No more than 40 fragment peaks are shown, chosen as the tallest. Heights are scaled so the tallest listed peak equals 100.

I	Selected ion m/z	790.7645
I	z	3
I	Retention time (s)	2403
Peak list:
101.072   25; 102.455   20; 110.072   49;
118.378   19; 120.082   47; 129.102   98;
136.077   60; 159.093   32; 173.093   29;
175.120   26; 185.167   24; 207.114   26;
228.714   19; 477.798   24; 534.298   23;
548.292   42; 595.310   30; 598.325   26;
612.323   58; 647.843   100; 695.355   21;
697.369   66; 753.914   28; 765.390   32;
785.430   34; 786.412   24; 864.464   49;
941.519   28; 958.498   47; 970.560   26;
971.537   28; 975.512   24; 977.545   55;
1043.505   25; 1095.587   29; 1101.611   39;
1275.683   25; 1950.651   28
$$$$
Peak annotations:
- immonium Q, 101.07
- immonium H, 110.07
- immonium F, 120.08
- y1, 175.12
- b9++, 548.29
- b10++, 612.32
- b11++, 647.84
- b12++, 697.37
- b13++, 753.91
- y7, 765.39
- y8, 864.46
- b8, 958.50
- y9, 977.55
- b9, 1095.59
Call: LRQFQDLGHQAVIVIGDFTGR
Estimated confidence: strong
Molecular formula: C106H168N32O30
Explained intensity: 47%
Backbone bonds with an ion: 8 of 20
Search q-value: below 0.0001
Protein's organism: Acididesulfobacillus acetoxydans
Stretches of unproven order: L1-G8, I15-G20

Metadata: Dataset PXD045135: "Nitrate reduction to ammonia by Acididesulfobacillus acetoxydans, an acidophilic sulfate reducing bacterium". Material from Acididesulfobacillus acetoxydans was analysed. Sample details: strain: DSM 29876; material: cells; medium: anoxic basal medium with glycerol and yeast extract; time: mid-exponential phase; treatment: nitrate as electron acceptor (20 mM nitrate). The peptides result from digestion with trypsin. Acquisition details: instrument Orbitrap Exploris 480, fragmentation HCD.